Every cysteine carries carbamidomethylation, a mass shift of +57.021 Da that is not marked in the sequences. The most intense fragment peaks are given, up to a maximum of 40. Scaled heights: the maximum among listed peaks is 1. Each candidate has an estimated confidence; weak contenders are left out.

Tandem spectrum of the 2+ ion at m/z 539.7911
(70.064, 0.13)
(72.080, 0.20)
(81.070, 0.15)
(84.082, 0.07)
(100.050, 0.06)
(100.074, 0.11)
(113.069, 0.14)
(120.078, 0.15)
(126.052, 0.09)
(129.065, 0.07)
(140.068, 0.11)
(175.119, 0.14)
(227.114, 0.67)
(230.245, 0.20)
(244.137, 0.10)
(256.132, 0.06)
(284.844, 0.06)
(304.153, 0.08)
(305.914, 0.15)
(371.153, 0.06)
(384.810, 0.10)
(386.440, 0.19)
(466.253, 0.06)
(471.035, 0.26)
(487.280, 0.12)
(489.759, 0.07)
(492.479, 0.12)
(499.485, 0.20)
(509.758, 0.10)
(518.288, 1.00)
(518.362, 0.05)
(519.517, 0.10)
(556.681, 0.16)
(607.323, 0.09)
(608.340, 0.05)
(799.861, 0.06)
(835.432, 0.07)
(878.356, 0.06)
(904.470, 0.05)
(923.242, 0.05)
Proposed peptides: {"SRVEK[+43.0058]FNR": 0.40, "other": 0.60}
Peak identities: 175.119 [y1], 607.323 [y4], 835.432 [y6], 244.137 [b2], 227.114 [b2-NH3], 72.080 [V immonium], 120.078 [F immonium]

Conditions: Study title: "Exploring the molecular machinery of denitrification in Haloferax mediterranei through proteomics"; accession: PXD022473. The sample analysed here came from Haloferax mediterranei ATCC 33500. Digestion was done with trypsin. Ion dissociation was performed by CID.